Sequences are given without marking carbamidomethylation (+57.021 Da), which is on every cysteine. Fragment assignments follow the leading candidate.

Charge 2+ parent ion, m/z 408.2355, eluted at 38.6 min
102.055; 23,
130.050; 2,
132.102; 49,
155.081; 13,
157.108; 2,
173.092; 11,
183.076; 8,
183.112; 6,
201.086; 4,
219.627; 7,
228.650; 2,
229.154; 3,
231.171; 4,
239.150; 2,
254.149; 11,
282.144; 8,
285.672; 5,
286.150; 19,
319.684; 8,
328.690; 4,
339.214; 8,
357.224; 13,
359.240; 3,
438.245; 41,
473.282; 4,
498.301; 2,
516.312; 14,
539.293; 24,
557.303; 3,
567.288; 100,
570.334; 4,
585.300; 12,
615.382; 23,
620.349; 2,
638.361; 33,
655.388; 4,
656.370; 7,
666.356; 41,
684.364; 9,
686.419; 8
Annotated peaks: 102.06: a1, 132.10: y1, 173.09: a2, 183.08: b2-H2O, 201.09: b2, 219.63: b4-H2O^2+, 231.17: y2, 282.14: b3-H2O, 286.15: internal RE, 438.25: b4-H2O, 498.30: y4-H2O, 516.31: y4, 557.30: a5, 567.29: b5-H2O, 585.30: b5, 615.38: y5, 656.37: a6, 666.36: b6-H2O, 684.36: b6, 686.42: y6
Putative IDs:
  EAVREVL [confident, 99%]
Modifications: none
Formula: C35H62N10O12
Calculated monoisotopic mass: 814.4549 Da
Backbone bonds with an ion: 5 of 6
Neutral mass: 814.456 Da

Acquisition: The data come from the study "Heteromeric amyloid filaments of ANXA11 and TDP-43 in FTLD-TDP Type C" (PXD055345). Sample source (organism): Homo sapiens. Recorded for this sample: material: prefrontal cortex, sarkosyl-insoluble filament extract; clinical group: FTLD-TDP type C; extract: sarkosyl-insoluble, chymotrypsin digest; fraction: 1. Cleaved with chymotrypsin. Acquired on Q Exactive Plus with HCD.